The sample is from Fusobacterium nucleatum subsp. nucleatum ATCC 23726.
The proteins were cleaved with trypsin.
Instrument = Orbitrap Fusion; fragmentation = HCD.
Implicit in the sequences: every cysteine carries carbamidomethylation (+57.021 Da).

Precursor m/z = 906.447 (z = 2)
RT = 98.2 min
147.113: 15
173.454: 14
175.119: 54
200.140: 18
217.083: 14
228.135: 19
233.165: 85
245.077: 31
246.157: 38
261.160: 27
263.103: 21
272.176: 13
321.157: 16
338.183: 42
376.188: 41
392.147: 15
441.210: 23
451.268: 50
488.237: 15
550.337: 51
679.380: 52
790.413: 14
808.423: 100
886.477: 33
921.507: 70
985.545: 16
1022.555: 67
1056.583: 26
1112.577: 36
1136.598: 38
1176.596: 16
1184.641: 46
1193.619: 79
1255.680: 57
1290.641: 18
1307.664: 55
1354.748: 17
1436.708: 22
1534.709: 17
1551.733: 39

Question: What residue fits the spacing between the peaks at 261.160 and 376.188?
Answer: Peak-to-peak difference 115.028; matches aspartate (D), residue mass 115.027.

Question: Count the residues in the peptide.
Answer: Its length is 15 residues.

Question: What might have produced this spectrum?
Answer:
1) LFDENGNTIEEVIYR 0.99

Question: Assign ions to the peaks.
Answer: 175.119 = y1 | 217.083 = internal DE-CO | 233.165 = a2 | 245.077 = internal DE | 261.160 = b2 | 263.103 = internal FD | 321.157 = y2-NH3 | 338.183 = y2 | 376.188 = b3 | 392.147 = internal FDE | 451.268 = y3 | 550.337 = y4 | 679.380 = y5 | 790.413 = y6-H2O | 808.423 = y6 | 921.507 = y7 | 1022.555 = y8 | 1136.598 = y9 | 1176.596 = y10-NH3 | 1193.619 = y10 | 1290.641 = y11-NH3 | 1307.664 = y11 | 1436.708 = y12 | 1534.709 = y13-NH3 | 1551.733 = y13

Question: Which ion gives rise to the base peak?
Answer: The identity of the m/z 808.423 peak is y6: the last 6 residues (EEVIYR), charge 1+.

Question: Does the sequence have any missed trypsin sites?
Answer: No missed cleavages.